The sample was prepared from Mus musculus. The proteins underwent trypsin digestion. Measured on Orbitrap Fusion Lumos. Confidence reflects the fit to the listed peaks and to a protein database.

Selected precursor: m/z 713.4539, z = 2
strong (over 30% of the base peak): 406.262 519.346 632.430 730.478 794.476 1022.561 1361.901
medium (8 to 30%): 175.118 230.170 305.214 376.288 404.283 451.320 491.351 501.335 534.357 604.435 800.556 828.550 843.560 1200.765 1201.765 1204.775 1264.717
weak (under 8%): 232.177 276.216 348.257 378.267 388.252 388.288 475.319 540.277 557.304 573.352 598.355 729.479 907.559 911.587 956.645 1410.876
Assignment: (+304.21)-TLLPVM(+15.99)K(+304.21)
Probability: 0.99
Runners-up: none close
Calculated mass: 1424.8922 Da
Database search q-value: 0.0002
Source protein: Complement C5 (C5, P06684)
Position in protein: 760-766
Taxon: Mus musculus
Neutral mass: 1424.893 Da
Residues whose order the peaks leave open: none
Annotation: 632.430 b3; 730.478 y4-CH4SO; 519.346 b2; 794.476 y4; 406.262 b1; 534.357 y2-CH4SO; 451.320 y1; 305.214 tag ion; 604.435 a3; 843.560 y5-CH4SO; 800.556 a5; 828.550 b5; 491.351 a2; 501.335 b2-H2O; 598.355 y2; 956.645 y6-CH4SO; 907.559 y5; 378.267 a1; 729.479 b4; 911.587 b6-CH4SO